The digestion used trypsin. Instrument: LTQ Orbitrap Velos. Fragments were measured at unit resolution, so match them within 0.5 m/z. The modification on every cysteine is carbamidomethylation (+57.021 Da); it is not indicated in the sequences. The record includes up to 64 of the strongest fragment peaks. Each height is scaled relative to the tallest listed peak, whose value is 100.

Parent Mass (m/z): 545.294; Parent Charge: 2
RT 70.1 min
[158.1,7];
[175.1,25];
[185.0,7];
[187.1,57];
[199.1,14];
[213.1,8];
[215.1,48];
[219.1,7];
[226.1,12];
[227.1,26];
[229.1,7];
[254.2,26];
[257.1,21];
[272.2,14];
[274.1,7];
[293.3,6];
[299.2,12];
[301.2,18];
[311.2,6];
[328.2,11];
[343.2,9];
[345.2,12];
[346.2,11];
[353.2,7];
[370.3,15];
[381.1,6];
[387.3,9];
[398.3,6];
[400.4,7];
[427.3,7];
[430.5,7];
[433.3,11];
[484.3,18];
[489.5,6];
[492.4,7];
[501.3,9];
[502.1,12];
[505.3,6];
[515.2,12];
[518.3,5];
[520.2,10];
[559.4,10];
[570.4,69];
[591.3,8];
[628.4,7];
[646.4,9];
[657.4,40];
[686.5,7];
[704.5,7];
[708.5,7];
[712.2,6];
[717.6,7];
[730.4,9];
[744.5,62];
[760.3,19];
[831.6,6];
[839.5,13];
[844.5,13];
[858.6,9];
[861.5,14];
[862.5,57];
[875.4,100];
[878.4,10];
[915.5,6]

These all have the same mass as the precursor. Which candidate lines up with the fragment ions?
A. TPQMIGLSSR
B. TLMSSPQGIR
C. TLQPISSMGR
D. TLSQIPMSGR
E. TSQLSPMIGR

Option B, TLMSSPQGIR. Matched b and y ions by option: 4 for A, 11 for B, 6 for C, 7 for D and 6 for E.

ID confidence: 99%
Peak identities:
175.1  y1
345.2  y3
570.4  y5
657.4  y6
744.5  y7
875.4  y8
215.1  b2
346.2  b3
433.3  b4
520.2  b5
915.5  b9
158.1  y1-17
187.1  a2
492.4  a5
328.2  b3-18 or y3-17